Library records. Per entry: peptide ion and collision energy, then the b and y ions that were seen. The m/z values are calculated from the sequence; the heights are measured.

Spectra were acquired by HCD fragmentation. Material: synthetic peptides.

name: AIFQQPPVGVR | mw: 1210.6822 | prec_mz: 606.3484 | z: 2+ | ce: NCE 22
# | Product m/z | Relative intensity | annotation
:-: | :-: | :-: | :-:
1 | 175.119 | 2 | y1
2 | 185.128 | 9 | b2
3 | 312.695 | 2 | y6^2+
4 | 331.209 | 6 | y3
5 | 332.197 | 6 | b3
6 | 376.724 | 1 | y7^2+
7 | 440.754 | 7 | y8^2+
8 | 460.255 | 9 | b4
9 | 514.288 | 36 | y9^2+
10 | 527.330 | 4 | y5
11 | 570.830 | 1 | y10^2+
12 | 588.314 | 29 | b5
13 | 624.383 | 100 | y6
14 | 685.367 | 1 | b6
15 | 752.441 | 26 | y7
16 | 880.500 | 10 | y8
17 | 881.488 | 6 | b8
18 | 1027.568 | 10 | y9
19 | 1037.578 | 1 | b10
END

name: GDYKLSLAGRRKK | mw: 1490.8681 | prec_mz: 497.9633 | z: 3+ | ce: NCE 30
# | Product m/z | Relative intensity | annotation
:-: | :-: | :-: | :-:
1 | 147.113 | 9 | y1
2 | 173.056 | 4 | b2
3 | 275.208 | 2 | y2
4 | 336.119 | 2 | b3
5 | 414.780 | 2 | y7^2+
6 | 458.296 | 22 | y8^2+
7 | 514.838 | 100 | y9^2+
8 | 577.298 | 3 | b5
9 | 578.885 | 45 | y10^2+
10 | 660.417 | 21 | y11^2+
11 | 673.389 | 3 | b12^2+
END

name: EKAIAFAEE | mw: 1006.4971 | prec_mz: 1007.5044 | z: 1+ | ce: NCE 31
# | Product m/z | Relative intensity | annotation
:-: | :-: | :-: | :-:
1 | 148.060 | 4 | y1
2 | 258.145 | 51 | b2
3 | 277.103 | 15 | y2
4 | 329.182 | 100 | b3
5 | 348.140 | 17 | y3
6 | 442.266 | 39 | b4
7 | 495.209 | 16 | y4
8 | 513.303 | 40 | b5
9 | 566.246 | 11 | y5
10 | 660.372 | 42 | b6
11 | 679.330 | 8 | y6
12 | 731.409 | 36 | b7
13 | 750.367 | 2 | y7
14 | 860.451 | 28 | b8
15 | 878.462 | 6 | y8
END

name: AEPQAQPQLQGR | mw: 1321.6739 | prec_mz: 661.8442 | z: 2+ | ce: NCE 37
# | Product m/z | Relative intensity | annotation
:-: | :-: | :-: | :-:
1 | 175.119 | 3 | y1
2 | 201.087 | 5 | b2
3 | 232.140 | 6 | y2
4 | 349.701 | 3 | y6^2+
5 | 360.199 | 5 | y3
6 | 473.283 | 5 | y4
7 | 497.235 | 2 | b5
8 | 561.804 | 9 | y10^2+
9 | 601.342 | 3 | y5
10 | 698.394 | 100 | y6
11 | 826.453 | 18 | y7
12 | 897.490 | 52 | y8
13 | 1025.549 | 11 | y9
14 | 1122.601 | 12 | y10
END

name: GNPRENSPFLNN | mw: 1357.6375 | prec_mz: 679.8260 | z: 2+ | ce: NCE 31
# | Product m/z | Relative intensity | annotation
:-: | :-: | :-: | :-:
1 | 133.061 | 34 | y1
2 | 172.072 | 10 | b2
3 | 247.104 | 92 | y2
4 | 360.188 | 24 | y3
5 | 425.226 | 7 | b4
6 | 426.702 | 10 | b8^2+
7 | 500.236 | 28 | b9^2+
8 | 507.256 | 2 | y4
9 | 554.268 | 4 | b5
10 | 556.778 | 22 | b10^2+
11 | 594.294 | 5 | y10^2+
12 | 604.309 | 26 | y5
13 | 613.799 | 7 | b11^2+
14 | 668.311 | 18 | b6
15 | 691.341 | 4 | y6
16 | 755.343 | 63 | b7
17 | 852.396 | 4 | b8
18 | 999.464 | 97 | b9
19 | 1112.548 | 100 | b10
20 | 1187.580 | 8 | y10
21 | 1226.591 | 12 | b11
END

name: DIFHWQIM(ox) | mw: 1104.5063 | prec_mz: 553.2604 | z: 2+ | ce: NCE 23
# | Product m/z | Relative intensity | annotation
:-: | :-: | :-: | :-:
1 | 166.053 | 100 | y1
2 | 229.118 | 10 | b2
3 | 279.137 | 45 | y2
4 | 407.196 | 2 | y3
5 | 414.195 | 5 | b6^2+
6 | 439.205 | 1 | y6^2+
7 | 470.737 | 3 | b7^2+
8 | 513.246 | 7 | b4
9 | 593.275 | 3 | y4
10 | 699.325 | 5 | b5
11 | 730.334 | 2 | y5
12 | 827.383 | 40 | b6
13 | 877.403 | 14 | y6
14 | 940.468 | 60 | b7
END

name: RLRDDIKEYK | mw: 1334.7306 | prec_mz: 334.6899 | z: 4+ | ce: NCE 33
# | Product m/z | Relative intensity | annotation
:-: | :-: | :-: | :-:
1 | 147.113 | 13 | y1
2 | 213.650 | 4 | b3^2+
3 | 270.192 | 3 | b2
4 | 271.164 | 24 | b4^2+
5 | 310.176 | 13 | y2
6 | 328.677 | 100 | b5^2+
7 | 340.703 | 2 | y5^2+
8 | 342.861 | 2 | b8^3+
9 | 385.219 | 4 | b6^2+
10 | 439.219 | 5 | y3
11 | 449.267 | 5 | b7^2+
12 | 567.314 | 7 | y4
END

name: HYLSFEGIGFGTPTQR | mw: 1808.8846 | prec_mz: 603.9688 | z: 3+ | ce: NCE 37
# | Product m/z | Relative intensity | annotation
:-: | :-: | :-: | :-:
1 | 175.119 | 29 | y1
2 | 251.143 | 18 | y4^2+
3 | 301.130 | 55 | b2
4 | 301.666 | 3 | y5^2+
5 | 303.178 | 9 | y2
6 | 389.182 | 6 | b6^2+
7 | 404.225 | 14 | y3
8 | 414.214 | 23 | b3
9 | 417.693 | 3 | b7^2+
10 | 501.278 | 89 | y4
11 | 602.326 | 23 | y5
12 | 648.314 | 21 | b5
13 | 659.347 | 100 | y6
14 | 777.357 | 12 | b6
15 | 806.416 | 37 | y7
16 | 834.378 | 65 | b7
17 | 863.437 | 80 | y8
18 | 947.462 | 5 | b8
19 | 976.521 | 5 | y9
20 | 1004.484 | 15 | b9
21 | 1033.542 | 3 | y10
END

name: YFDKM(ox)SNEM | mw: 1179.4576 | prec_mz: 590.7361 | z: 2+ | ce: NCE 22
# | Product m/z | Relative intensity | annotation
:-: | :-: | :-: | :-:
1 | 150.058 | 37 | y1
2 | 279.101 | 12 | y2
3 | 311.139 | 42 | b2
4 | 393.144 | 3 | y3
5 | 426.166 | 11 | b3
6 | 451.689 | 10 | b7^2+
7 | 480.176 | 3 | y4
8 | 509.204 | 10 | y8^2+
9 | 516.211 | 100 | b8^2+
10 | 554.261 | 4 | b4
11 | 627.211 | 3 | y5
12 | 701.296 | 5 | b5
13 | 755.306 | 12 | y6
14 | 788.328 | 9 | b6
15 | 870.333 | 92 | y7
16 | 902.371 | 27 | b7
17 | 1017.402 | 22 | y8
18 | 1031.414 | 36 | b8
END

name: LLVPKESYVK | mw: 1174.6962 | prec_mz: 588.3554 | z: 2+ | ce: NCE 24
# | Product m/z | Relative intensity | annotation
:-: | :-: | :-: | :-:
1 | 227.175 | 67 | b2
2 | 246.181 | 2 | y2
3 | 326.244 | 20 | b3
4 | 425.737 | 24 | y7^2+
5 | 475.271 | 39 | y8^2+
6 | 496.277 | 3 | y4
7 | 531.813 | 6 | y9^2+
8 | 625.319 | 2 | y5
9 | 753.414 | 2 | y6
10 | 850.467 | 100 | y7
11 | 930.529 | 3 | b8
12 | 949.535 | 16 | y8
13 | 1029.598 | 4 | b9
END

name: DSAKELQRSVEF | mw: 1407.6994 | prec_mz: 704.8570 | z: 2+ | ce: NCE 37
# | Product m/z | Relative intensity | annotation
:-: | :-: | :-: | :-:
1 | 166.086 | 24 | y1
2 | 203.066 | 33 | b2
3 | 274.103 | 3 | b3
4 | 295.129 | 4 | y2
5 | 402.198 | 6 | b4
6 | 464.746 | 8 | b8^2+
7 | 508.262 | 11 | b9^2+
8 | 531.241 | 26 | b5
9 | 557.796 | 6 | b10^2+
10 | 568.309 | 19 | y9^2+
11 | 603.828 | 5 | y10^2+
12 | 622.318 | 10 | b11^2+
13 | 637.330 | 20 | y5
14 | 644.325 | 5 | b6
15 | 647.344 | 5 | y11^2+
16 | 765.389 | 32 | y6
17 | 772.384 | 1 | b7
18 | 878.473 | 71 | y7
19 | 928.485 | 3 | b8
20 | 1007.516 | 100 | y8
21 | 1015.517 | 3 | b9
22 | 1114.585 | 4 | b10
23 | 1135.611 | 23 | y9
24 | 1206.648 | 7 | y10
25 | 1243.628 | 2 | b11
END

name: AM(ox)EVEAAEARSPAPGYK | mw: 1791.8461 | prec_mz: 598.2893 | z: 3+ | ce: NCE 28
# | Product m/z | Relative intensity | annotation
:-: | :-: | :-: | :-:
1 | 147.113 | 3 | y1
2 | 219.080 | 17 | b2
3 | 310.176 | 1 | y2
4 | 348.122 | 11 | b3
5 | 447.191 | 3 | b4
6 | 464.250 | 10 | y4
7 | 473.759 | 6 | y9^2+
8 | 538.280 | 2 | y10^2+
9 | 573.799 | 6 | y11^2+
10 | 609.317 | 15 | y12^2+
11 | 632.340 | 1 | y6
12 | 673.839 | 45 | y13^2+
13 | 723.373 | 38 | y14^2+
14 | 787.894 | 100 | y15^2+
15 | 861.412 | 1 | y16^2+
16 | 1075.553 | 1 | y10
END